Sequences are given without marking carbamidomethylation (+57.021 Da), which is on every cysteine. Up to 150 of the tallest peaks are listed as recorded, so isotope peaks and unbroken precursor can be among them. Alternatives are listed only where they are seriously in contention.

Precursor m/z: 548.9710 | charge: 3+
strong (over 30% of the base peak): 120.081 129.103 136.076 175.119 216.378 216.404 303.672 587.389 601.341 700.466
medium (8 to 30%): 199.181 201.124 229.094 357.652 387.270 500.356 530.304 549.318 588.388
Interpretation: NNVSSGGTDIISLLVR (confidence 0.90)
Mods: none
Molecular formula: C69H121N21O25
Theoretical neutral mass: 1643.8842 Da
Share of listed intensity explained: 38%
Bond coverage: 6 of 15
Organism: Streptococcus mutans
Peak labels:
* 175.12 = y1
* 387.27 = y3
* 500.36 = y4
* 587.39 = y5
* 700.47 = y6
* 229.09 = b2
* 588.39 = y5 M+1

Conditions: The origin of the sample is Streptococcus mutans serotype C. The sample: material: cytoplasmic membrane; medium: Terleckyj defined medium; genotype: wild type. Peptides were generated by digestion with trypsin. The data come from Q Exactive HF.